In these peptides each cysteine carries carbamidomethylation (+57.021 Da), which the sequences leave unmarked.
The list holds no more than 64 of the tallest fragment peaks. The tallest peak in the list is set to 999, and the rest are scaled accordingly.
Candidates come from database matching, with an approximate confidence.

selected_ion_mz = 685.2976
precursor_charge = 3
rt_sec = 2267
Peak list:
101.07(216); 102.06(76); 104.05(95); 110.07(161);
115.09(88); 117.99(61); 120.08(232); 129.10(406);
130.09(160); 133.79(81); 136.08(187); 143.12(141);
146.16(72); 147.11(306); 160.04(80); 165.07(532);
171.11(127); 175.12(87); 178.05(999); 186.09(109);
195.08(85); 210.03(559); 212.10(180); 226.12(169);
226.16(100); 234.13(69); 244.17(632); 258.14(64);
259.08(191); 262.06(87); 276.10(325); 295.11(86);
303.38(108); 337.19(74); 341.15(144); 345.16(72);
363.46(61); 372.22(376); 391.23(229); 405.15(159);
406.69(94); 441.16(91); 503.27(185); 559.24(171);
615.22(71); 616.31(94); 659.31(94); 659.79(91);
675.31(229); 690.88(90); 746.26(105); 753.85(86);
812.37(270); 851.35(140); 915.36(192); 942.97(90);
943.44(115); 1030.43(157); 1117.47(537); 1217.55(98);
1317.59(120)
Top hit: M(ox)QEANFTVSSMHGDMPQK
Conf.: high
Alternatives: none
PTMs: oxidation on M1
Elemental formula: C84H132N24O30S3
Monoisotopic mass: 2052.8703 Da
Precursor error: +0.3 ppm
Explained intensity: 45%
Bonds covered: 10 of 17
Precursor neutral mass: 2052.871 Da
Order not fixed by the main ion series: M1-Q2, A4-F6, T7-V8, S10-M11, G13-D14, P16-Q17
Marked peaks: 101.07 is immonium Q, 102.06 is immonium E, 104.05 is immonium M, 110.07 is immonium H, 120.08 is immonium F, 129.10 is y1-H2O, 130.09 is y1-NH3, 147.11 is y1, 212.10 is b2-CH4SO, 258.14 is y2-NH3, 259.08 is b2-NH3, 276.10 is b2, 341.15 is b3-CH4SO, 372.22 is y3, 405.15 is b3, 406.69 is y7++, 441.16 is int(MHGD), 503.27 is y4, 559.24 is y10++, 659.31 is y12++, 675.31 is y6, 812.37 is y7, 1030.43 is y9, 1117.47 is y10, 1317.59 is y12

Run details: Enzyme used for proteolysis: trypsin. Instrument: Q Exactive (fragmentation by HCD).